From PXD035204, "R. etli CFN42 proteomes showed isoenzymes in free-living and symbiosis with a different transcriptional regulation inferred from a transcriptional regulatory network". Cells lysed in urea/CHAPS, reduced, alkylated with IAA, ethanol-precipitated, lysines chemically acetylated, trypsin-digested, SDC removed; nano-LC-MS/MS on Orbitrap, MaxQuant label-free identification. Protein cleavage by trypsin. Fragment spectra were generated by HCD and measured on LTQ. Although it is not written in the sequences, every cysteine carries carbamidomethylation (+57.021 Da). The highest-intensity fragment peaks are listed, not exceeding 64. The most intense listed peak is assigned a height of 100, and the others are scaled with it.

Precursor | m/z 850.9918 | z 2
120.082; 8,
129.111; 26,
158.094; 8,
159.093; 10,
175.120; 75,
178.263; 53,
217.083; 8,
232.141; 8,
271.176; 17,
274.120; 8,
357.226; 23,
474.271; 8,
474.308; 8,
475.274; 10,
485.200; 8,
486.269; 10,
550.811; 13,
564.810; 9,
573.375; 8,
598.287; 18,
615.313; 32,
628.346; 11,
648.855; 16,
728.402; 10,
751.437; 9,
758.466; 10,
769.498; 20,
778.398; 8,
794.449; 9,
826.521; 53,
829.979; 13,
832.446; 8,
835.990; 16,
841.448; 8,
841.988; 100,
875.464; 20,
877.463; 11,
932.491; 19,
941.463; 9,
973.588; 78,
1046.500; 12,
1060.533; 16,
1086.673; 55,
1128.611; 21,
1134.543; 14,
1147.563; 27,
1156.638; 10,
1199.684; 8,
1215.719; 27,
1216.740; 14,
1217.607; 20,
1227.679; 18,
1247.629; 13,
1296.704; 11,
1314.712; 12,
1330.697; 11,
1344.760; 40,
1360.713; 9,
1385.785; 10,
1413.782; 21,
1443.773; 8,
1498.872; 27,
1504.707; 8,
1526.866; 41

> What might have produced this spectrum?
ISREEIFGPVVSVIR
Certainty: almost certain
Competing matches: none

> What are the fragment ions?
120.08 F immonium
158.09 y1-NH3
175.12 y1
271.18 y2-NH3
357.23 b3
474.31 y4
486.27 b4
564.81 b10++
573.38 y5
598.29 b5-NH3
615.31 b5
648.86 b12-H2O++
728.40 b6
769.50 y7
794.45 y14++
826.52 y8
841.99 precursor-H2O++
875.46 b7
932.49 b8
973.59 y9
1086.67 y10
1128.61 b10
1199.68 a11
1215.72 y11
1227.68 b11
1296.70 b12-H2O
1314.71 b12
1344.76 y12
1385.79 a13
1413.78 b13
1498.87 a14
1526.87 b14

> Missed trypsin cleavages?
Yes, 1; the enzyme did not cut after R3.

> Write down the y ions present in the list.
y1, y4, y5, y7, y8, y9, y10, y11, y12 and y14.

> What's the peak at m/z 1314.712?
At m/z 1314.712 the ion is b12, which denotes the first 12 residues (ISREEIFGPVVS), charge 1+.